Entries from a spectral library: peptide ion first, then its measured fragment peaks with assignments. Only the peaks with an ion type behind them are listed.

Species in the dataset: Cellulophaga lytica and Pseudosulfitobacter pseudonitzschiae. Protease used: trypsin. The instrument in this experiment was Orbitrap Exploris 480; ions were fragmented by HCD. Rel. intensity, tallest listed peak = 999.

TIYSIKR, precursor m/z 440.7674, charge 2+
136.076 96 immonium Y
175.119 85 y1
187.144 710 a2
215.139 146 b2
303.215 16 y2
333.700 151 y5++
390.242 36 y6++
503.330 216 y4
648.384 22 y5-H2O
649.371 32 y5-NH3
666.393 999 y5
779.470 29 y6
Confidence: high, 99%

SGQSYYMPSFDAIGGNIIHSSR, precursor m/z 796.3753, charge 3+
101.071 252 immonium Q
120.081 64 immonium F
136.076 160 immonium Y
145.061 115 b2
251.103 92 int. SY
273.120 185 b3
327.134 63 int. YY
342.140 99 b4-H2O
349.184 153 y3
360.152 118 b4
414.166 158 int. SYY
447.186 182 int. PSFD
486.242 248 y4
505.204 85 b5-H2O
518.224 161 int. PSFDA
523.215 60 b5
599.326 161 y5
631.311 92 int. PSFDAI
737.380 67 y14++
776.895 66 y15-H2O++
777.394 90 y15-NH3++
785.903 999 y15++
851.424 298 y16++
883.475 145 y8
932.957 128 y17++
940.498 769 y9
1053.581 223 y10
1058.011 63 y19++
1124.618 183 y11
1239.646 139 y12
1570.797 175 y15
Confidence: high, 99%

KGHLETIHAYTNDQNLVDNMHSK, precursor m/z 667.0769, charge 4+
101.071 90 immonium Q
110.071 197 immonium H
129.102 86 y1-H2O
234.145 111 y2
371.204 181 y3
415.696 126 y7++
458.754 159 b8++
574.945 80 b15+++
575.805 134 b10++
616.287 195 y5
626.329 135 b11++
662.820 80 parent-NH3++++
674.346 70 b12-H2O++
674.843 86 b12-NH3++
683.351 268 b12++
713.301 79 y6-H2O
731.314 917 y6
740.863 660 b13++
779.445 111 b7
796.381 129 b14-NH3++
804.892 549 b14++
812.373 75 y7-H2O
830.383 999 y7
853.402 221 b15-NH3++
861.915 806 b15++
916.504 78 b8
918.458 142 b16++
943.468 199 y8
987.537 89 b9
1057.510 165 y9
Confidence: high, 99%

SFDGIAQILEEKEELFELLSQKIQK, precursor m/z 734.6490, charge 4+
120.080 176 immonium F
129.103 44 y1-H2O
147.113 57 y1
200.103 79 int. AQ
207.113 999 a2
235.108 228 b2
258.145 85 y2-NH3
286.140 119 int. DGI
313.187 51 int. IAQ
350.134 73 b3
357.177 50 int. DGIA
407.158 54 b4
644.418 43 y5
731.439 188 y6
806.119 211 y20+++
844.519 139 y7
862.821 48 y22+++
901.162 164 y23+++
957.617 91 y8
996.043 119 y16++
1052.585 219 y17++
1086.651 64 y9
1109.124 144 y18++
1173.165 56 y19++
1208.672 106 y20++
1233.723 45 y10
Confidence: high, 99%

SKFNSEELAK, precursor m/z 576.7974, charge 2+
120.080 54 immonium F
129.102 999 y1-H2O
130.086 79 y1-NH3
147.113 248 y1
200.139 57 y2-H2O
216.135 221 b2
218.149 118 y2
363.200 92 b3
567.798 207 parent-H2O++
676.346 120 y6
790.394 245 y7
822.355 56 b7
937.466 617 y8
Confidence: high, 99%

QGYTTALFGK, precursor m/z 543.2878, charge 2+
101.071 147 a1
120.081 220 immonium F
129.102 343 y1-H2O
130.086 96 y1-NH3
136.076 712 immonium Y
147.113 221 y1
158.092 58 a2
168.077 140 b2-H2O
169.061 79 b2-NH3
186.088 135 b2
186.123 93 y2-H2O
204.134 506 y2
286.178 60 int. TAL
332.124 113 b3-NH3
349.151 90 b3
351.203 672 y3
433.173 131 b4-NH3
464.287 264 y4
534.281 999 parent-H2O++
535.326 393 y5
604.273 214 b6-H2O
636.372 530 y6
717.354 305 b7-H2O
737.420 497 y7
864.425 91 b8-H2O
900.485 202 y8
957.502 156 y9
Confidence: high, 99%